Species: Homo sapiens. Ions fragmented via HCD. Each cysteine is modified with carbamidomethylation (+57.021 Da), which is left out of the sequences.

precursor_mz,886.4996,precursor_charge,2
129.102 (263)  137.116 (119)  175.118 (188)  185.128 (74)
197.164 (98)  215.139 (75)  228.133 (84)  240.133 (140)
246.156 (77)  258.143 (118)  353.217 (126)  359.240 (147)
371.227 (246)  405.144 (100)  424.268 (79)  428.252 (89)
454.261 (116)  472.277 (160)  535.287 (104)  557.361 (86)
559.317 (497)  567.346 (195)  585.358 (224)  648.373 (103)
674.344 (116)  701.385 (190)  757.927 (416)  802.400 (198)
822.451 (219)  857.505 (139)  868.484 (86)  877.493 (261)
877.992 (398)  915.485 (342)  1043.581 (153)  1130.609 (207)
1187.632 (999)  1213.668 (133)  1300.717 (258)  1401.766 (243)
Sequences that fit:
- KELTIGSKLQDAEIAR (0.99)
PTMs: none | Share of listed intensity explained: 86% | Bonds covered: 14 of 15 | Measured neutral mass: 1770.985 Da | Order taken from the database: A12-E13
Peaks accounted for: y1 (175.118); internal-IA (185.128); internal-LT (215.139); b2-H2O (240.133); y2 (246.156); b2 (258.143); b3-H2O (353.217); y3 (359.240); b3 (371.227); b4-H2O (454.261); b4 (472.277); a5 (557.361); y5 (559.317); b5-H2O (567.346); b5 (585.358); y6 (674.344); y13²⁺ (701.385); y14²⁺ (757.927); y7 (802.400); y15²⁺ (822.451); b8 (857.505); prec-H2O²⁺ (877.493); prec-H2O²⁺ iso1 (877.992); y8 (915.485); y9 (1043.581); y10 (1130.609); y11 (1187.632); b11 (1213.668); y12 (1300.717); y13 (1401.766)